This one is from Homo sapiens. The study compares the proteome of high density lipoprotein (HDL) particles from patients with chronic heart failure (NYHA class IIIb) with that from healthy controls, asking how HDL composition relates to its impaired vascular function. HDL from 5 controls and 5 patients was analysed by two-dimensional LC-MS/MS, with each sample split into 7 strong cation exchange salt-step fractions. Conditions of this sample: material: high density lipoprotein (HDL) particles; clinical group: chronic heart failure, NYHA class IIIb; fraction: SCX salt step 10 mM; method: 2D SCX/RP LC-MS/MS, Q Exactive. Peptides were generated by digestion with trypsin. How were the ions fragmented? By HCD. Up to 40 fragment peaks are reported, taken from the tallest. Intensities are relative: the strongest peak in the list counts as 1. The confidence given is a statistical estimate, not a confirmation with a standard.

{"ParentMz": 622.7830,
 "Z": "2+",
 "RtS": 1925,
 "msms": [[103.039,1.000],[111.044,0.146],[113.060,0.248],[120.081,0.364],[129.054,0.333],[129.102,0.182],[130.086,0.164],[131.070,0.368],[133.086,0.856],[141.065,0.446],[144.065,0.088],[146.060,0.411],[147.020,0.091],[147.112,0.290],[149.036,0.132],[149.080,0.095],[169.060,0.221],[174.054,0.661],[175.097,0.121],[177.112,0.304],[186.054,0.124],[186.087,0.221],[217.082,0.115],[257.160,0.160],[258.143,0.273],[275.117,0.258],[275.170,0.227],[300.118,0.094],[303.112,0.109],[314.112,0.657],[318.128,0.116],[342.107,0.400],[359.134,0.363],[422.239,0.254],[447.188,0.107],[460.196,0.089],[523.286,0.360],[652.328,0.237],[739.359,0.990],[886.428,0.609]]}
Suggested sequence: (carb)-EWFSETFQK, 0.99
PTMs: carbamylation on the N-terminus | Elemental formula: C58H77N13O18 | Calculated monoisotopic mass: 1243.5510 Da | Explained intensity: 38% | Cleavages seen: 7 of 8 | Precursor neutral mass: 1243.551 Da
Fragment ions: y(1)+ (147.112) | y(2)+ (275.170) | y(3)+ (422.239) | y(4)+ (523.286) | y(5)+ (652.328) | y(6)+ (739.359) | y(7)+ (886.428) | b(2)+ (359.134) | y(1)-H2O+ (129.102) | y(1)-NH3+ (130.086) | y(2)-H2O+ (257.160) | y(2)-NH3+ (258.143) | internal-SET-H2O (300.118) | internal-SET (318.128) | Imm-F (120.081)